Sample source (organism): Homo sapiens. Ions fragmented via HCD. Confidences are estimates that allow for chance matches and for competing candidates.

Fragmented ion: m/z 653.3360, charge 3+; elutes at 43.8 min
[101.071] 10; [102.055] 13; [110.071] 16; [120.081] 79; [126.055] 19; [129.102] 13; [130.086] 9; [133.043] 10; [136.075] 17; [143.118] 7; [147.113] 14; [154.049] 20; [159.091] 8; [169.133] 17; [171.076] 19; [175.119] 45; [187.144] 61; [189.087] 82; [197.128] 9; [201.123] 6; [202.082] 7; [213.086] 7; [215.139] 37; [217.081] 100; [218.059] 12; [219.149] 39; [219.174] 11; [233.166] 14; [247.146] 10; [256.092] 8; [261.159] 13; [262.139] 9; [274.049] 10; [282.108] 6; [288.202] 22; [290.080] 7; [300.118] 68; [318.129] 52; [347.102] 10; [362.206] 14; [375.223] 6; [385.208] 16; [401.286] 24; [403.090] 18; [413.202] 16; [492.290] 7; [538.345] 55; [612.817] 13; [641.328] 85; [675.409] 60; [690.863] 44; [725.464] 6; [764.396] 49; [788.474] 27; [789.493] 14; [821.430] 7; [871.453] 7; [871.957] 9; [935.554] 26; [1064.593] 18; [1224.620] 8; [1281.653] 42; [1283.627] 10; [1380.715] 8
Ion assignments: [(175.12, "y1"), (288.20, "y2"), (401.29, "y3"), (538.35, "y4"), (675.41, "y5"), (935.55, "y7"), (1064.59, "y8"), (1224.62, "y9"), (612.82, "y9^2+"), (1281.65, "y10"), (641.33, "y10^2+"), (1380.72, "y11"), (690.86, "y11^2+"), (764.40, "y12^2+"), (217.08, "b2"), (318.13, "b3"), (261.16, "y4-NH3^2+"), (300.12, "b3-H2O"), (413.20, "b4-H2O"), (189.09, "a2"), (187.14, "int(TI-CO)"), (197.13, "int(TI-H2O)"), (215.14, "int(TI)"), (218.06, "int(GC(cam))"), (219.15, "int(FV-CO)"), (247.15, "int(FV)"), (290.08, "int(C(cam)E)"), (347.10, "int(GC(cam)E)"), (362.21, "int(TIF)"), (102.06, "imm(E)"), (110.07, "imm(H)"), (120.08, "imm(F)"), (133.04, "imm(C(cam))")]
Possible identities:
  SETIFVGC(cam)EFLHHLLR (confidence 0.99)
PTMs: carbamidomethylation on C8 | Mass error: -0.9 ppm | Intensity explained: 76% | Cleavages seen: 13 of 15 | Protein: Gem-associated protein 4 (GEMIN4, P57678) | Location: 310-325 | Protein's organism: Homo sapiens | Measured neutral mass: 1956.986 Da | Order not shown by the fragments: S1-E2, F10-L11